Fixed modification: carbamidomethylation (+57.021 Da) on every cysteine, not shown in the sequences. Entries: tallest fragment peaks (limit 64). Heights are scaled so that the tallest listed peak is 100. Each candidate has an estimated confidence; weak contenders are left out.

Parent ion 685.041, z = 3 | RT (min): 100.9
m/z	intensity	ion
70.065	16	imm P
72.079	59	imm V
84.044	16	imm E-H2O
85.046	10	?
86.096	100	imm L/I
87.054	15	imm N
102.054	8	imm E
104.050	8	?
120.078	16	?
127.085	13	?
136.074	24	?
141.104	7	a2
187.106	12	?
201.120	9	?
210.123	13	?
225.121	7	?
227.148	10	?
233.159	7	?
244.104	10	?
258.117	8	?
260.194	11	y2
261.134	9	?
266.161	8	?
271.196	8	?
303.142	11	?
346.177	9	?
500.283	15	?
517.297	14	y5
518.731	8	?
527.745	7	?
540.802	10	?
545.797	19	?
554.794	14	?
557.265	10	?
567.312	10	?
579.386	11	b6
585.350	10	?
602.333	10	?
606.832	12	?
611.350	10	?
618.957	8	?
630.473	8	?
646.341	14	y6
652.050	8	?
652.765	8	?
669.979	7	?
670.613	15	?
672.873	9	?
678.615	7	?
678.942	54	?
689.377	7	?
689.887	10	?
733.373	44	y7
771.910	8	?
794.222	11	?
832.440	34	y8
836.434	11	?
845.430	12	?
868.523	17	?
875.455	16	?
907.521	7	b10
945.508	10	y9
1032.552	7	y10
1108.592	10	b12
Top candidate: APVVVLAEGANSLVSEAADLK
Chance of being right: 90%
Mods: none
Molecular formula: C90H153N23O31
Calculated mass: 2052.1103 Da
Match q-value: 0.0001
Protein match: FAD-dependent oxidoreductase (fixC, I3R5W1)
Location: 176-196
Observed mass: 2052.101 Da
Residues whose order the peaks leave open: A1-L6, A7-A10, A17-D19, L20-K21

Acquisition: The material is from Haloferax mediterranei ATCC 33500. The sample: strain: R-4 (ATCC 33500); material: membrane fraction (detergent micelles); genotype: wild type; treatment: anaerobic with 50 mM nitrate (denitrifying); time: 6 days anaerobic incubation; medium: 20% salt water with 0.5% yeast extract; extract: Triton X-100 solubilised membrane proteins; method: reversed-phase peptide LC, positive ESI QTOF, Auto MS/MS. Proteolysis: trypsin. Peptide fragmentation: CID.